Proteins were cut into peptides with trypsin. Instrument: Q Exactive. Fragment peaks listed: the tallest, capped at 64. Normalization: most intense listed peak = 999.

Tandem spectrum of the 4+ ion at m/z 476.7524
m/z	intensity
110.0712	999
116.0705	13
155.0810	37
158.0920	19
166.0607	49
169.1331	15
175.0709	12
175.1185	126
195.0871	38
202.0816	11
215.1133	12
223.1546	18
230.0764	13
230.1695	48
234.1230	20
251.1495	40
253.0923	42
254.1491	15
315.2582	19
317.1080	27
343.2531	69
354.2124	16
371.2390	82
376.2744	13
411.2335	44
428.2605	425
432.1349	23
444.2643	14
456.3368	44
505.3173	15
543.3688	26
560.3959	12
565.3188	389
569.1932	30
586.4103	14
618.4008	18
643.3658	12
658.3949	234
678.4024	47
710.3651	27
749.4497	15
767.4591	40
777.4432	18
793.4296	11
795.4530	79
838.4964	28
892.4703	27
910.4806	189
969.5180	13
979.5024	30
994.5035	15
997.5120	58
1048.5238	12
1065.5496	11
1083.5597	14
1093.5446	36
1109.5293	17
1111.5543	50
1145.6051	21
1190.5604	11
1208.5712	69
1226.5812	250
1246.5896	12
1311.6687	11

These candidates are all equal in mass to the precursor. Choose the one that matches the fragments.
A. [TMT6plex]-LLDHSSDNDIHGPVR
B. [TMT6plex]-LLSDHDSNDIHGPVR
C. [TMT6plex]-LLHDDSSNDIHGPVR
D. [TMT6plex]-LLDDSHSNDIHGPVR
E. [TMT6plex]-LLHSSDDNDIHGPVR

The answer is B, [TMT6plex]-LLSDHDSNDIHGPVR. Series b and y, matched ions: 13 for A, 18 for B, 13 for C, 13 for D and 12 for E.

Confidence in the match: near certain
Ions assigned:
mz,ion
175.1185,y1
371.2390,y3
428.2605,y4
565.3188,y5
678.4024,y6
793.4296,y7
994.5035,y9
1109.5293,y10
1246.5896,y11
343.2531,b1
456.3368,b2
543.3688,b3
658.3949,b4
795.4530,b5
910.4806,b6
997.5120,b7
1111.5543,b8
1226.5812,b9
158.0920,y1-NH3
354.2124,y3-NH3
411.2335,y4-NH3
777.4432,b5-H2O
892.4703,b6-H2O
979.5024,b7-H2O
1093.5446,b8-H2O
1208.5712,b9-H2O
315.2582,a1
767.4591,a5
969.5180,a7
1083.5597,a8
155.0810,internal GP
195.0871,internal HG
202.0816,internal SN
223.1546,internal IH-CO
230.0764,internal ND
251.1495,internal IH
253.0923,internal DH
254.1491,internal GPV
317.1080,internal DSN
432.1349,internal DSND
110.0712,imm(H)
230.1695,intact tag